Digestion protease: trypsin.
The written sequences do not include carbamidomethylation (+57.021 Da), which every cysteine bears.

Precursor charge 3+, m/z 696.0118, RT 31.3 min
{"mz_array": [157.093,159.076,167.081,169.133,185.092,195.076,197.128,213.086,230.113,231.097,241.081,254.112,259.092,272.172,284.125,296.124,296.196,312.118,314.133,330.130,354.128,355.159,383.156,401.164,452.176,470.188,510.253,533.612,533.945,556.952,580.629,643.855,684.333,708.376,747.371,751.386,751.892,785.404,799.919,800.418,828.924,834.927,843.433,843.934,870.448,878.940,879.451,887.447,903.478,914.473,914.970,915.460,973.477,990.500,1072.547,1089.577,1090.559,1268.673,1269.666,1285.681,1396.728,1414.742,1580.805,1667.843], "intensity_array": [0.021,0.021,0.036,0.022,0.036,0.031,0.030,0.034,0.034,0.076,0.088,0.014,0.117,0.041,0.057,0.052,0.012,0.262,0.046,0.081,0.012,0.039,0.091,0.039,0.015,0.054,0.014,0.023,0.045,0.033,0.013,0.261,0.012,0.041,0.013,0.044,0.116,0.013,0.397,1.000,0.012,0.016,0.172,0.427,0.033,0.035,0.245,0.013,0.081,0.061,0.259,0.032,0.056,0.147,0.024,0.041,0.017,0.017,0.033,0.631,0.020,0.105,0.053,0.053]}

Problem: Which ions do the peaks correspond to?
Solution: 272.172 [y2+]; 903.478 [y8+]; 990.500 [y9+]; 1089.577 [y10+]; 1414.742 [y13+]; 751.386 [y14++]; 799.919 [y15++]; 843.433 [y16++]; 878.940 [y17++]; 914.473 [y18++]; 259.092 [b2+]; 330.130 [b3+]; 401.164 [b4+]; 973.477 [y9-NH3+]; 1072.547 [y10-NH3+]; 1268.673 [y12-NH3+]; 1396.728 [y13-H2O+]; 1580.805 [y15-H2O+]; 1667.843 [y16-H2O+]; 834.927 [y16-NH3++]; 870.448 [y17-NH3++]; 241.081 [b2-H2O+]; 312.118 [b3-H2O+]; 383.156 [b4-H2O+]; 470.188 [b5-H2O+]; 231.097 [a2+]; 159.076 [internal-AS]; 167.081 [internal-SP-H2O]; 169.133 [internal-PV-CO]; 185.092 [internal-SP]; 197.128 [internal-PV]; 230.113 [internal-AAS]; 296.124 [internal-PSE-H2O]; 296.196 [internal-PVV]; 314.133 [internal-PSE]; 510.253 [internal-PSEPV]

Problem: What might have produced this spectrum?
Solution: EEAASPSEPVVSPYAGSRPR
Probability correct: 99%

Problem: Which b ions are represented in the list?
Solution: b2, b3 and b4.